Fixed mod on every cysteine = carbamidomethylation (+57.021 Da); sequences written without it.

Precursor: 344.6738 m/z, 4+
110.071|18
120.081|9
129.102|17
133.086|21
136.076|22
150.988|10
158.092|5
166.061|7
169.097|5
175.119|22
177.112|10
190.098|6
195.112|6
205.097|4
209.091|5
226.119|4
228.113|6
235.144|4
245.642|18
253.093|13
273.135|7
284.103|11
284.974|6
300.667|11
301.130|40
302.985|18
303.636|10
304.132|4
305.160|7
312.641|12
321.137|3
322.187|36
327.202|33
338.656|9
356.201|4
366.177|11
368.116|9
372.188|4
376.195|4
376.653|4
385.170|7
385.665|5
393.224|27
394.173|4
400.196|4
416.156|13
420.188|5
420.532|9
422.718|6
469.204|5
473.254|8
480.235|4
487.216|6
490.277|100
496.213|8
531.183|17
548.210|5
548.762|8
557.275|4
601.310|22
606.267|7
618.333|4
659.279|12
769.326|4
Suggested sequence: VYHDDKQPAFR (secure)
Modifications: none | Molecular formula: C62H90N18O18 | Calculated monoisotopic mass: 1374.6680 Da | Precursor mass error: -1.4 ppm | Protein match: Glucoside xylosyltransferase 1 (GXYLT1, Q4G148) | Position in protein: 369-379
Fragment annotation:
110.071|18 <imm H>
120.081|9 <imm F>
129.102|17 <unknown>
133.086|21 <unknown>
136.076|22 <imm Y>
150.988|10 <unknown>
158.092|5 <y1-NH3>
166.061|7 <unknown>
169.097|5 <int(PA)>
175.119|22 <y1>
177.112|10 <unknown>
190.098|6 <unknown>
195.112|6 <unknown>
205.097|4 <unknown>
209.091|5 <unknown>
226.119|4 <int(QP)>
228.113|6 <unknown>
235.144|4 <a2>
245.642|18 <y4++>
253.093|13 <int(HD)>
273.135|7 <int(YH-CO)>
284.103|11 <unknown>
284.974|6 <unknown>
300.667|11 <unknown>
301.130|40 <int(YH)>
302.985|18 <unknown>
303.636|10 <unknown>
304.132|4 <unknown>
305.160|7 <y2-NH3>
312.641|12 <unknown>
321.137|3 <unknown>
322.187|36 <y2>
327.202|33 <unknown>
338.656|9 <unknown>
356.201|4 <unknown>
366.177|11 <unknown>
368.116|9 <unknown>
372.188|4 <int(DKQ)>
376.195|4 <y3-NH3>
376.653|4 <unknown>
385.170|7 <unknown>
385.665|5 <unknown>
393.224|27 <y3>
394.173|4 <unknown>
400.196|4 <b3>
416.156|13 <int(YHD)>
420.188|5 <unknown>
420.532|9 <unknown>
422.718|6 <y7-NH3++>
469.204|5 <unknown>
473.254|8 <y4-NH3>
480.235|4 <y8-NH3++>
487.216|6 <int(DDKQ)>
490.277|100 <y4>
496.213|8 <int(HDDK)>
531.183|17 <int(YHDD)>
548.210|5 <unknown>
548.762|8 <y9-NH3++>
557.275|4 <y9++>
601.310|22 <y5-NH3>
606.267|7 <unknown>
618.333|4 <y5>
659.279|12 <unknown>
769.326|4 <unknown>

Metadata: The analysed material came from Homo sapiens. The experiment used HCD for fragmentation.